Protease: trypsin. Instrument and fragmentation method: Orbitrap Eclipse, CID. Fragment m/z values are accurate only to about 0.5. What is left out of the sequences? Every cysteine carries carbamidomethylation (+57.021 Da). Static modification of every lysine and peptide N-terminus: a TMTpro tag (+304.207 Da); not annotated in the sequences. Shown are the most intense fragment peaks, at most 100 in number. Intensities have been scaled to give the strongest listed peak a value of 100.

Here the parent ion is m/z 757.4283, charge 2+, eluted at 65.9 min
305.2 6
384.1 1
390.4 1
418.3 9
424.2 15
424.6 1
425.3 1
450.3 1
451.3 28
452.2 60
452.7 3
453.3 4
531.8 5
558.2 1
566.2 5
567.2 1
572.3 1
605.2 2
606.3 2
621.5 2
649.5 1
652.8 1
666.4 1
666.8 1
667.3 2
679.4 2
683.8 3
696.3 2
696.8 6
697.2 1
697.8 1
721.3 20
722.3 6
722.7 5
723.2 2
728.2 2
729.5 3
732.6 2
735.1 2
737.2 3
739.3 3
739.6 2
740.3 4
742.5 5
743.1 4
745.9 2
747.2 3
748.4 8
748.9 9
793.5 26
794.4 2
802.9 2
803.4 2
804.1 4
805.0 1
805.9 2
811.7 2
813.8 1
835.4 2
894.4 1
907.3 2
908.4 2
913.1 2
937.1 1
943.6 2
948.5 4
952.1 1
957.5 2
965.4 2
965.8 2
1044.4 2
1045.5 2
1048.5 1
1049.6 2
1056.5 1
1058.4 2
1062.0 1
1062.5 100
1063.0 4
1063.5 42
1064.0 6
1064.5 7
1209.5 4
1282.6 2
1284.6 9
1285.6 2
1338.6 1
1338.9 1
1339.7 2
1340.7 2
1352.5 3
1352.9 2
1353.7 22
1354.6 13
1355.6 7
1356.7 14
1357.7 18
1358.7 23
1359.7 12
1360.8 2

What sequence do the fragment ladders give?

Precursor m/z 757.4283, charge 2+, neutral mass 1512.842 Da.

y fragments, read from the C-terminus, starting with one water and one proton (19.018):
y1 451.3: +432.3 = K(+304.21)
y2 566.2: +114.9 = D
y4 793.5: +227.3 = a gap that could be A + R, or L/I + N, or Q + V
y6 965.4: +171.9 = a gap that could be A + T, or D + G
y7 1062.5: +97.1 = P
Delta mass, final y ion to intact peptide (MH+): 451.3 = F with the terminal +304.21

For the b series, read from the N-terminus and start from a proton (1.007):
b1 452.2: +451.2 = F with the terminal +304.21
b3 606.3: +154.1 = a gap that could be G + P
b4 721.3: +115.0 = D

Between the cleavages of b 606.3 and y 965.4, by the precursor mass: 56.8 = G

The steps fix FPGD[gap 227.3]DK, where a mass stands for residues that they leave open.

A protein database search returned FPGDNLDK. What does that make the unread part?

227.3: NL, 227.127 by calculation
Whole peptide: calculated 1512.843 Da, measured 1512.842.

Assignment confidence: 99%
Peak assignments: y7 at 1062.5, b1 at 452.2, y1 at 451.3, y4 at 793.5, b4 at 721.3, a1 at 424.2, p-H2O²⁺ at 748.4, b4 iso1 at 722.3, y2 at 566.2, y7²⁺ at 531.8, b3 at 606.3, y6 at 965.4, y4 iso1 at 794.4, y2 iso1 at 567.2